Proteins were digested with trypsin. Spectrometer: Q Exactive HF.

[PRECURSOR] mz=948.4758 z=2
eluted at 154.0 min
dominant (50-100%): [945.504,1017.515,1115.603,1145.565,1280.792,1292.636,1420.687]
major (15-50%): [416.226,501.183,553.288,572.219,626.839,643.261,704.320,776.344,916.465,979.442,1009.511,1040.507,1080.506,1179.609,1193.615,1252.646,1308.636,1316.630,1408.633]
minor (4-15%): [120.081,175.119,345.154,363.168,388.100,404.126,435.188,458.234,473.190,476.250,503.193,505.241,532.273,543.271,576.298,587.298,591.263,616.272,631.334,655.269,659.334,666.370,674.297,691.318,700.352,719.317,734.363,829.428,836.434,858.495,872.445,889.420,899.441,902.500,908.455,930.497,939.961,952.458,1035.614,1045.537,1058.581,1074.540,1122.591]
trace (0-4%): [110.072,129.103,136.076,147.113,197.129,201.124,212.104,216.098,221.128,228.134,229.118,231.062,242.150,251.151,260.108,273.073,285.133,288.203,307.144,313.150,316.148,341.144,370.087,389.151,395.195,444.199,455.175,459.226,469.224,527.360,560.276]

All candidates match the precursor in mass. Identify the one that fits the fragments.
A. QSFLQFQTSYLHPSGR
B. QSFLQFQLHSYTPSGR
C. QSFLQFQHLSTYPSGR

QSFLQFQTSYLHPSGR (A). Compare the matched b and y ions: 13 for A, 9 for B and 10 for C.

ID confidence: 0.99
Peak assignments: y1 at 175.119, y4 at 416.226, y5 at 553.288, y6 at 666.370, y7 at 829.428, y8 at 916.465, y9 at 1017.515, y10 at 1145.565, y11 at 1292.636, y12 at 1420.687, b2 at 216.098, b3 at 363.168, b4 at 476.250, y8-NH3 at 899.441, b3-H2O at 345.154, b4-H2O at 458.234, b4-NH3 at 459.226, precursor-NH3²⁺ at 939.961, int QFQT at 505.241, imm. H at 110.072, imm. F at 120.081, imm. Y at 136.076